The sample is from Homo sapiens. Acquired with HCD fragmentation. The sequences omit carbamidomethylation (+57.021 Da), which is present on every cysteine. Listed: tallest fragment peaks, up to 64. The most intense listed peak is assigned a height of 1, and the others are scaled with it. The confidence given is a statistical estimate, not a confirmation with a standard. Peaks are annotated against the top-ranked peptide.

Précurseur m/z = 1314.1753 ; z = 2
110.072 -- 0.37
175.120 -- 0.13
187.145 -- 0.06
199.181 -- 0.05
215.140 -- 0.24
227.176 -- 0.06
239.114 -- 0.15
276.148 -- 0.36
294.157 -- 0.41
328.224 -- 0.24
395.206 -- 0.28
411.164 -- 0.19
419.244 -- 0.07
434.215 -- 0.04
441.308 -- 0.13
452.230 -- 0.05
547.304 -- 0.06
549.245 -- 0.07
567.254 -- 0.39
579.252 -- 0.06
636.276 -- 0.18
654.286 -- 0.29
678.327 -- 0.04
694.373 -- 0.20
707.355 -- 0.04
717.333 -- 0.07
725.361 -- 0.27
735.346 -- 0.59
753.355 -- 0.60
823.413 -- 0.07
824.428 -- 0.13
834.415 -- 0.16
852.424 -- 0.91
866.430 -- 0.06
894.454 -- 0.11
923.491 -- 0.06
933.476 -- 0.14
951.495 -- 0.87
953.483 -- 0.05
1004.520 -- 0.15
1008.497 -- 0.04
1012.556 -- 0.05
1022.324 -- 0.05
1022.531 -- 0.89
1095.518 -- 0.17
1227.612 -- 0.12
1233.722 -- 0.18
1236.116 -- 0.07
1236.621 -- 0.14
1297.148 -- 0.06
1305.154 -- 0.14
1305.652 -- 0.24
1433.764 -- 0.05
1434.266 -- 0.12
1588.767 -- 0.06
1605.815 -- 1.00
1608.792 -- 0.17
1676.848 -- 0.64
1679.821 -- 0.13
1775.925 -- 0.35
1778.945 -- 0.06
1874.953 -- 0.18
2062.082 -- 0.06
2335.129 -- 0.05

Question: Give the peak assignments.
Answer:
y1 +R 175.12
y3 +ML 419.24
y4 +Q 547.30
y5 +F 694.37
y6 +E 823.41
y7 +A 894.45
y8 +N 1008.50
y9 +S 1095.52
y14 1605.82
y15 +A 1676.85
y16 +V 1775.93
y23++ 1236.12
b3 +GVH 294.16
b4 +T 395.21
b5 +G 452.23
b6 +D 567.25
b7 +S 654.29
b8 +V 753.36
b9 +V 852.42
b10 +V 951.50
b11 +A 1022.53
y23-NH3++ 1227.61
b3-H2O 276.15
b5-H2O 434.22
b6-H2O 549.25
b7-H2O 636.28
b8-H2O 735.35
b9-H2O 834.42
b10-H2O 933.48
b11-H2O 1004.52
a8 725.36
a9 824.43
prec-H2O++ 1305.15
prec-NH3++ 1305.65
int(TL-CO) 187.15
int(TL) 215.14
int(HT) 239.11
int(HTGD) 411.16
Imm-H 110.07
y23++ iso1 1236.62

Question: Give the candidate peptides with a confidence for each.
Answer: GVHTGDSVVVAPAQTLSNAEFQMLR
Match probability: 99%

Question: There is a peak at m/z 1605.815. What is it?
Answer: The ion observed at m/z 1605.815 is y14. It represents the last 14 residues (PAQTLSNAEFQMLR), charge 1+.